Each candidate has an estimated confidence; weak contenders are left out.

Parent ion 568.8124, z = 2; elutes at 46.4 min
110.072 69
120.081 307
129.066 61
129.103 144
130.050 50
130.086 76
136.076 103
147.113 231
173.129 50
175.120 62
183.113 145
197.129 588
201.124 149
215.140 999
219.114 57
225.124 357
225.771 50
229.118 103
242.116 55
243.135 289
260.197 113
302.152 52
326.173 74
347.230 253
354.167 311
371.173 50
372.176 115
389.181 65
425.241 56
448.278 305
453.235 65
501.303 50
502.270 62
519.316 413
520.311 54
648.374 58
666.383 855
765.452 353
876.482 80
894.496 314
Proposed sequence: ELEVFATSLK
Confidence: 99%
Modifications: none | Chemical formula: C52H85N11O17 | Calculated mass: 1135.6125 Da | Matched intensity: 81% | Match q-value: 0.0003 | Measured neutral mass: 1135.610 Da | Order taken from the database: E1-L2
Identified fragments: 147.11 (y1) | 260.20 (y2) | 347.23 (y3) | 448.28 (y4) | 519.32 (y5) | 666.38 (y6) | 765.45 (y7) | 894.50 (y8) | 243.14 (b2) | 372.18 (b3) | 129.10 (y1-H2O) | 130.09 (y1-NH3) | 501.30 (y5-H2O) | 648.37 (y6-H2O) | 876.48 (y8-H2O) | 225.12 (b2-H2O) | 354.17 (b3-H2O) | 453.24 (b4-H2O) | 215.14 (a2) | 173.13 (internal SL-CO) | 183.11 (internal SL-H2O) | 201.12 (internal SL) | 219.11 (internal FA) | 229.12 (internal EV) | 120.08 (imm F)

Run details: The digestion used trypsin. The technique used to fragment the peptides was HCD.